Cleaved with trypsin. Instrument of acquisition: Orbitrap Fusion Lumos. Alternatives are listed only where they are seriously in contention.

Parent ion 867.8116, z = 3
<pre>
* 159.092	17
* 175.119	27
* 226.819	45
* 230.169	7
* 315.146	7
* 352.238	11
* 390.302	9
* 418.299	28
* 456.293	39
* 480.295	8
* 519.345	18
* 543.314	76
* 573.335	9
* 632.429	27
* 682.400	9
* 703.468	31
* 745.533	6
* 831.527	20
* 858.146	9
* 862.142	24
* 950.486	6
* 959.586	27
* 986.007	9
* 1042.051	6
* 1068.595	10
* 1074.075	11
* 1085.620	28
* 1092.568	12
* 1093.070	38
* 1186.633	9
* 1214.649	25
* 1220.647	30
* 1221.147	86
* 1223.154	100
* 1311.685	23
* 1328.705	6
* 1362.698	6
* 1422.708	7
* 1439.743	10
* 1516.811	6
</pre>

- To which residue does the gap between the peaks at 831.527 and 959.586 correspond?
  Spacing 128.059 -> glutamine (Q), residue mass 128.059.

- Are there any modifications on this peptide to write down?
  Yes, list a TMTpro tag on the N-terminus.

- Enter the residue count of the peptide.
  20 residues long.

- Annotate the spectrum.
  imm(W) at 159.092 | y1 at 175.119 | internal QW at 315.146 | a1 at 390.302 | b1 at 418.299 | y4 at 456.293 | b2 at 519.345 | y9++ at 543.314 | b3 at 632.429 | y6-NH3 at 682.400 | b4 at 703.468 | b5 at 831.527 | prec-NH3+++ at 862.142 | b6 at 959.586 | y18++ at 1042.051 | y9-NH3 at 1068.595 | y9 at 1085.620 | y19++ at 1092.568 | y12-NH3 at 1311.685 | y12 at 1328.705 | y13-NH3 at 1439.743 | b11 at 1516.811

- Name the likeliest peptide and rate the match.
  [+304.2071]-ITLAQQWQAGDSIWSRPAIR
Posterior probability: 0.99

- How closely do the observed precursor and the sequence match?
  The computed m/z is 867.8122; the error is therefore -0.7 ppm.

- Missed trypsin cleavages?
  None were missed.